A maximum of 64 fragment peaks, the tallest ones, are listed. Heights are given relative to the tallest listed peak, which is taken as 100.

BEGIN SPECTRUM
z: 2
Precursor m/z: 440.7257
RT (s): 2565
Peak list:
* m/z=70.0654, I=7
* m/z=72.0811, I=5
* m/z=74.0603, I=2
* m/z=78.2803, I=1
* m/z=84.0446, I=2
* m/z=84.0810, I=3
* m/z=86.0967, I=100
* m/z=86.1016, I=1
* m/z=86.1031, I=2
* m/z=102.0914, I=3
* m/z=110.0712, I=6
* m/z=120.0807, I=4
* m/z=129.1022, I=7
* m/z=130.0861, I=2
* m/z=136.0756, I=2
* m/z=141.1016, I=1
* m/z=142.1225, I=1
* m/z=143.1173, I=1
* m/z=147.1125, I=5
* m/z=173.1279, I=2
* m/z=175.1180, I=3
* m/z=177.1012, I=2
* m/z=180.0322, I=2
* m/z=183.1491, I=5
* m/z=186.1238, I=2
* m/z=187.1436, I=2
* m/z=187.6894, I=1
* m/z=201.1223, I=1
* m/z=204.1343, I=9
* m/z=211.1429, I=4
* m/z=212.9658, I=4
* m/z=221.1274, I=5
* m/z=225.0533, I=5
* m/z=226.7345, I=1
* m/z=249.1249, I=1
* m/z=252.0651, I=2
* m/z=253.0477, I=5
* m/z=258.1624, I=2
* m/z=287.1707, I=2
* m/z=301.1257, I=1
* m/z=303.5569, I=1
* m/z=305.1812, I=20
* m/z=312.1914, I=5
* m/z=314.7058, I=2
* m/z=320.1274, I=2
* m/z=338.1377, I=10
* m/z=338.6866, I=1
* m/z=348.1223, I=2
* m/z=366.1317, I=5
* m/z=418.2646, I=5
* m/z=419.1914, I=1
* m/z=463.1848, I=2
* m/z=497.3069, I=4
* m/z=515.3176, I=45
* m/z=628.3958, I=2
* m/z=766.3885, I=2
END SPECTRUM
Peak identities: y1 +K 147.1125 | y2 +G 204.1343 | y3 +T 305.1812 | y4 +L 418.2646 | y5 +P 515.3176 | y5^2 258.1624 | y6 +L 628.3958 | y6^2 314.7058 | b2 +C[+47.9847]T 253.0477 | b3 +L 366.1317 | b4 +P 463.1848 | y1-18 129.1022 | y1-17 130.0861 | y2-18 186.1238 | y3-18 287.1707 | y4-17^2 201.1223 | y5-18 497.3069 | b3-18 348.1223 | a2 225.0533 | a3 338.1377 | internal-LP-28 183.1491 | internal-LP 211.1429 | internal-TLP 312.1914 | immonium P 70.0654 | immonium T 74.0603 | immonium K-17 84.0810 | immonium L/I 86.0967
Hits:
  C[+47.9847]TLPLTGK (prob. 0.85)
Mods: trioxidation on C1 | Calculated monoisotopic mass: 879.4372 Da | Precursor mass error: -0.4 ppm | Intensity explained: 81% | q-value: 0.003 | Protein match: Succinyl-CoA:3-ketoacid-coenzyme A transferase (OXCT1, A0A3Q1LIX4) | Protein positions: 456-463 | Measured neutral mass: 879.437 Da

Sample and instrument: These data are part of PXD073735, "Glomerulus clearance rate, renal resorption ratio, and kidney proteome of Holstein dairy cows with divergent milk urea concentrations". The sample was obtained from Bos taurus. Sample conditions: strain: German Holstein; material: kidney cortex and medulla; medium: total mixed ration, 15% crude protein. Proteins were subjected to digestion with trypsin. Note that the instrument was Q Exactive HF.